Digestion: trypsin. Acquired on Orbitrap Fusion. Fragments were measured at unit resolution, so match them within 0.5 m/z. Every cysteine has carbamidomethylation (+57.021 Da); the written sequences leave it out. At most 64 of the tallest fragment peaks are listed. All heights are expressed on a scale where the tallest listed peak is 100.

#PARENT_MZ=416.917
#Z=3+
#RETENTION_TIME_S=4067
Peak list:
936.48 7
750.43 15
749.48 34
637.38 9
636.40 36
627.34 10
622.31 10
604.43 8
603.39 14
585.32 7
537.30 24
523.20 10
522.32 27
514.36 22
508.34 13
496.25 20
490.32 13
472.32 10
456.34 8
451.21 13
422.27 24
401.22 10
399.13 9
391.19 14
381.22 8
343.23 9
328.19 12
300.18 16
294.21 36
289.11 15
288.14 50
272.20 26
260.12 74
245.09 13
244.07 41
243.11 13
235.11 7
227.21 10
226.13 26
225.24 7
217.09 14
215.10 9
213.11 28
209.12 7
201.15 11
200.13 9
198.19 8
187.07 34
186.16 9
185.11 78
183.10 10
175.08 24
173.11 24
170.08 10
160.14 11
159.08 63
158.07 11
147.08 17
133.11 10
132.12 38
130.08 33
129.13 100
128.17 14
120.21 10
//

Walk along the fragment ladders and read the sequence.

From precursor m/z 416.917 and charge 3+, the neutral mass comes to 1247.729 Da.

Starting from water plus a proton (19.018), the y series reads from the C-terminus:
y1 147.08: +128.06 = K/Q
y2 294.21: +147.13 = F
y3 422.27: +128.06 = K/Q
y4 537.30: +115.03 = D
y5 636.40: +99.10 = V
y6 749.48: +113.08 = L/I
The whole peptide (MH+) lies 499.26 above the last y ion, matching an open gap

From these steps alone: <gap 499.26>LVD(K/Q)F(K/Q). L = Leu or Ile.

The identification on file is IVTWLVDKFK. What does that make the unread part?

499.26 = IVTW (calculated 499.279)
Total: 1247.728 Da calculated, 1247.729 Da from the precursor.

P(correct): 99%
Peak identities: 120.21 Imm-F | 129.13 y1-H2O | 147.08 y1 | 159.08 Imm-W | 185.11 a2 | 213.11 b2 | 294.21 y2 | 422.27 y3 | 472.32 a4 | 537.30 y4 | 585.32 a5 | 636.40 y5 | 637.38 y5 13C | 749.48 y6 | 750.43 y6 13C